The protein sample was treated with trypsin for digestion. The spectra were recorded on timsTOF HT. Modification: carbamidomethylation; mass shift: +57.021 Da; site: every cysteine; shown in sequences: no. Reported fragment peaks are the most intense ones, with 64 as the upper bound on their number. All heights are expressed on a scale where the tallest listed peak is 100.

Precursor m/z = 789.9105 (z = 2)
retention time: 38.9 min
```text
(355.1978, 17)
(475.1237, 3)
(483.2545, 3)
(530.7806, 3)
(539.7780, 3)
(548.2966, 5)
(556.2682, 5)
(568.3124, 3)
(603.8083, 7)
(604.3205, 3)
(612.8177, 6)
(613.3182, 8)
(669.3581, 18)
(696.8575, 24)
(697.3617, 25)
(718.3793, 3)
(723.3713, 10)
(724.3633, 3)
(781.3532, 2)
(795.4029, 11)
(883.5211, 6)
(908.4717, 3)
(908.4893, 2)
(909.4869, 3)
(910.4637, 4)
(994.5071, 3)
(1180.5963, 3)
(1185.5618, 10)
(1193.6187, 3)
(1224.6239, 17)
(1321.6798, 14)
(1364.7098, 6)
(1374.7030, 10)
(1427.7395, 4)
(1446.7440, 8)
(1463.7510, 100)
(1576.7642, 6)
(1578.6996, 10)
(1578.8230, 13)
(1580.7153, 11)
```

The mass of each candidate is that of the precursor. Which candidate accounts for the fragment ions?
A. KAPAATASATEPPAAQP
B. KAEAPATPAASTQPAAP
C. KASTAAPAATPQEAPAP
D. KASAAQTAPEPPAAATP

Option B, KAEAPATPAASTQPAAP.

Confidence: 0.99
Peak labels: y4 at 355.1978; y5 +Q at 483.2545; y10 at 910.4637; b6 at 568.3124; b7 +T at 669.3581; b10 +PAA at 908.4893; b13 +STQ at 1224.6239; b13^2+ at 612.8177; b14 +P at 1321.6798; b15^2+ +A at 696.8575; b16 +A at 1463.7510; y8-H2O at 724.3633; y9-H2O at 795.4029; b12-H2O^2+ at 539.7780; b13-H2O^2+ at 603.8083; b15-H2O at 1374.7030; b16-NH3 at 1446.7440; b16-H2O^2+ at 723.3713; parent at 1578.8230; b13^2+ isotope at 613.3182; b15^2+ isotope at 697.3617; b10 isotope at 909.4869